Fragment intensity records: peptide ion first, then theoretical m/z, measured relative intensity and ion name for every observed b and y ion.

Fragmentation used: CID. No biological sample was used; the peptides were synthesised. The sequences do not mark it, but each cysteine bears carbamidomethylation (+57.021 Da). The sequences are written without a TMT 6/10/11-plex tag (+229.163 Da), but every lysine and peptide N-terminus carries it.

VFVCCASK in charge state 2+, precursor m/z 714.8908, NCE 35
329.239	37	b1
376.276	15	y1
427.707	2	y5++
463.308	21	y2
476.307	48	b2
477.241	2	y6++
534.345	19	y3
575.375	39	b3
694.376	29	y4
735.406	10	b4
854.406	74	y5
895.437	12	b5
953.475	43	y6
966.474	14	b6
1053.506	15	b7
1100.543	100	y7

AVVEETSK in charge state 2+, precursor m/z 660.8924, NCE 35
301.207	19	b1
376.276	10	y1
400.276	27	b2
411.724	1	y5++
461.258	3	y6++
463.308	11	y2
499.344	16	b3
510.792	2	y7++
564.355	26	y3
628.387	100	b4
693.398	21	y4
757.429	18	b5
822.441	26	y5
858.477	7	b6
921.509	37	y6
945.509	4	b7
1020.577	18	y7

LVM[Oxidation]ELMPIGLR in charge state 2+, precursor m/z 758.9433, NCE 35
288.203	2	y2
343.254	82	b1
345.224	7	y3
400.247	2	y7++
442.323	39	b2
458.309	4	y4
464.768	2	y8++
538.286	15	y9++
555.361	52	y5
587.820	16	y10++
589.358	10	b3
686.402	26	y6
718.401	53	b4
799.486	39	y7
831.485	21	b5
928.528	16	y8
962.525	52	b6
1059.578	4	b7
1075.564	24	y9
1172.662	9	b8
1174.632	100	y10
1229.683	4	b9
1342.768	17	b10

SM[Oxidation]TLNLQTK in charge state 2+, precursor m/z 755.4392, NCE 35
317.202	24	b1
376.276	70	y1
464.238	12	b2
473.300	6	y6++
477.323	91	y2
565.285	21	b3
605.382	82	y3
678.369	42	b4
718.466	52	y4
792.412	36	b5
832.509	100	y5
905.496	39	b6
945.593	58	y6
1033.555	45	b7
1046.641	48	y7
1134.603	21	b8
1193.676	15	y8

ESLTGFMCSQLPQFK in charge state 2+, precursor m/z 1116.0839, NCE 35
359.213	4	b1
376.276	8	y1
446.245	6	b2
523.344	13	y2
559.329	8	b3
651.403	3	y3
660.377	9	b4
717.398	11	b5
748.456	100	y4
836.923	10	y12++
861.540	18	y5
864.466	20	b6
989.598	4	y6
995.507	15	b7
1076.630	11	y7
1155.538	9	b8
1236.661	13	y8
1242.570	6	b9
1367.701	13	y9
1370.628	32	b10
1483.712	49	b11
1514.770	4	y10
1571.791	11	y11
1672.839	7	y12
1708.824	4	b13
1785.923	2	y13
1855.892	4	b14
1872.955	4	y14

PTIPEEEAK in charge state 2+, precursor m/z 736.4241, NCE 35
376.276	11	y1
428.271	22	b2
447.313	13	y2
522.792	2	y7++
541.355	38	b3
573.316	1	y8++
576.355	8	y3
638.407	1	b4
705.398	22	y4
767.450	6	b5
834.441	3	y5
896.493	6	b6
931.493	100	y6
1025.535	12	b7
1044.578	6	y7
1096.572	5	b8
1145.625	3	y8

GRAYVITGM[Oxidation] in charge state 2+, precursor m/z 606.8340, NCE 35
223.075	10	y2
287.192	2	b1
324.122	18	y3
339.200	4	b4++
388.734	24	b5++
437.206	10	y4
443.293	6	b2
445.276	51	b6++
495.800	70	b7++
514.330	4	b3
524.311	100	b8++
536.275	2	y5
677.393	12	b4
699.338	3	y6
776.462	27	b5
889.546	68	b6
926.476	1	y8
990.593	24	b7
1047.615	21	b8